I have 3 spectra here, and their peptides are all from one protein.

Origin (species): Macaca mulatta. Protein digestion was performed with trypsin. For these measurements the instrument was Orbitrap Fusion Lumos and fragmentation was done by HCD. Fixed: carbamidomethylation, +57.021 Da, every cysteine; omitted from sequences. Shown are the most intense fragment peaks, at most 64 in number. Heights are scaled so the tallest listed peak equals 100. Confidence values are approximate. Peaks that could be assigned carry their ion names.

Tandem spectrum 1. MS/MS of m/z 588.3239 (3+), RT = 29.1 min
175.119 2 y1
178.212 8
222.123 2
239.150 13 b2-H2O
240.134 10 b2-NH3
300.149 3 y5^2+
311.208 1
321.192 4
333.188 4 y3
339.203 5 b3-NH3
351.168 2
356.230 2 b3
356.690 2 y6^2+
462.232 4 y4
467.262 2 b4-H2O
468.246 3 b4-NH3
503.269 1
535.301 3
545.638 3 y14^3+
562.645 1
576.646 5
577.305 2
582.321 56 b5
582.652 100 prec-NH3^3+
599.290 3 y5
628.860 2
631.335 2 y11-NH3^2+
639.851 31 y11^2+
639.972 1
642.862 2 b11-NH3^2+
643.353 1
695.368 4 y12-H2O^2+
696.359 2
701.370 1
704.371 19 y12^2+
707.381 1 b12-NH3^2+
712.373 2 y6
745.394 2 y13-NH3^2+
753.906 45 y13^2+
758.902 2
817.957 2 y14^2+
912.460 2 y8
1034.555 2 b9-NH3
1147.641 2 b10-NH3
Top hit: QKVEPLRAELHEGTR
How sure: 99%

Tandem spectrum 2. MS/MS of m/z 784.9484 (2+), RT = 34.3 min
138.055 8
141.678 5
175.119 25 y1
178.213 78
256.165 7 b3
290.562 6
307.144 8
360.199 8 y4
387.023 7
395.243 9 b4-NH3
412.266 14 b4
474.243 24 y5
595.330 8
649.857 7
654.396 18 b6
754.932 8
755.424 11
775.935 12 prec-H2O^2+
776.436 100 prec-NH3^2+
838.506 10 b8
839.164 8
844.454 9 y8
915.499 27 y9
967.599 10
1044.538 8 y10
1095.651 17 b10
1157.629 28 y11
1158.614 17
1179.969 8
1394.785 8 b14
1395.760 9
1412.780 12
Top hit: LAARLEALKENGGAR
How sure: 99%

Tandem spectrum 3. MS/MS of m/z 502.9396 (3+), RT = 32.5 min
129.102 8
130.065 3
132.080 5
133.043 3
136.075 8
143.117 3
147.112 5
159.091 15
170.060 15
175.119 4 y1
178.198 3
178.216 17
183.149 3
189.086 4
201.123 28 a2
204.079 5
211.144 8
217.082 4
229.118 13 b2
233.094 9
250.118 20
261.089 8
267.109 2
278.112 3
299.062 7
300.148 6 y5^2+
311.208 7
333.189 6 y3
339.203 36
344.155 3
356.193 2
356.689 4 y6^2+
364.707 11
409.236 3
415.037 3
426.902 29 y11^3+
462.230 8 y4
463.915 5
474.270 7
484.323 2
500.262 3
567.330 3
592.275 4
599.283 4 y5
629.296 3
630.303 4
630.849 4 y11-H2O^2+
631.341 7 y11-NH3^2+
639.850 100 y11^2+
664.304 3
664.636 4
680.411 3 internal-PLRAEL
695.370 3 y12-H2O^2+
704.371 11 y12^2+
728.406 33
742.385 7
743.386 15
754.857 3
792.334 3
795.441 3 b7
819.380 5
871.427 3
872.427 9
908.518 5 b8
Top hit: VEPLRAELHEGTR
How sure: 99%

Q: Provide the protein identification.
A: Apolipoprotein A-I (APOA1, F7FQM7).

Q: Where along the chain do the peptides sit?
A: QKVEPLRAELHEGTR (141-155), VEPLRAELHEGTR (143-155), LAARLEALKENGGAR (198-212).

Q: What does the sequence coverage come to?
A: 30 of 267 residues (11%).